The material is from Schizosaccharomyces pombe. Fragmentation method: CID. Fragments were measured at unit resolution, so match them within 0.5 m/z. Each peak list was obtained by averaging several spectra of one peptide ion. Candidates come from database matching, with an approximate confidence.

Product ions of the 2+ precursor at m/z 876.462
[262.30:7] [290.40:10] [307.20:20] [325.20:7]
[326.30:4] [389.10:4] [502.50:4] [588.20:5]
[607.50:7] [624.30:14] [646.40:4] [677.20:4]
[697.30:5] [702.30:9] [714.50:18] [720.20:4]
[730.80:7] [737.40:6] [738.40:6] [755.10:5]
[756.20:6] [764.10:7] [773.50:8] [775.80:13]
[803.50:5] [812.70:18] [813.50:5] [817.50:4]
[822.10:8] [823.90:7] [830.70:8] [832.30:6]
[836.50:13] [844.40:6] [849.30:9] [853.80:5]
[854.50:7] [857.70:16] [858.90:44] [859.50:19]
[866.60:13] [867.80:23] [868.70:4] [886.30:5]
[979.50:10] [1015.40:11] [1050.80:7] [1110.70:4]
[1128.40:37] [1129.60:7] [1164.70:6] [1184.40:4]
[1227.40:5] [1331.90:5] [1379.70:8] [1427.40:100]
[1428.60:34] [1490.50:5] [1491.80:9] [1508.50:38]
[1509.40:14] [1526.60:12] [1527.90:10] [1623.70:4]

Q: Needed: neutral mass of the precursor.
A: The value is 1750.909 Da, the product of (m/z − 1.00728) and 2.

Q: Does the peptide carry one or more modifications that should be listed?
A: No, there is none to report.

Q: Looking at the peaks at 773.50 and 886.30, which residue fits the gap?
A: A difference of 112.80 is observed; it matches leucine or isoleucine (L/I), residue mass 113.08.

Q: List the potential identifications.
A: KPVPSDIEIANSQEPK - firm, 99%

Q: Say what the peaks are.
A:
307.20 b3-H2O
325.20 b3
588.20 y5
624.30 b6
702.30 y6
714.50 y13++
720.20 b7-NH3
737.40 b7
756.20 y7-NH3
773.50 y7
812.70 y15++
849.30 b8-NH3
886.30 y8
979.50 b9
1015.40 y9
1128.40 y10
1129.60 y10 isotope
1164.70 b11
1379.70 b13
1427.40 y13
1428.60 y13 isotope
1491.80 b14-NH3
1508.50 b14
1509.40 b14 isotope
1526.60 y14
1623.70 y15

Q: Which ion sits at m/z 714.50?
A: The ion y13++ gives the peak at m/z 714.50; it corresponds to the last 13 residues (PSDIEIANSQEPK), charge 2+.

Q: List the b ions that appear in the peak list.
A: b3, b6, b7, b9, b11, b13 and b14.

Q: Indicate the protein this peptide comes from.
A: C-1-tetrahydrofolate synthase, mitochondrial (ade9, O43007), residues 339 to 354.

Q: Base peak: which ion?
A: Ion: y13. m/z: 1427.40. Corresponds to the last 13 residues (PSDIEIANSQEPK), charge 1+.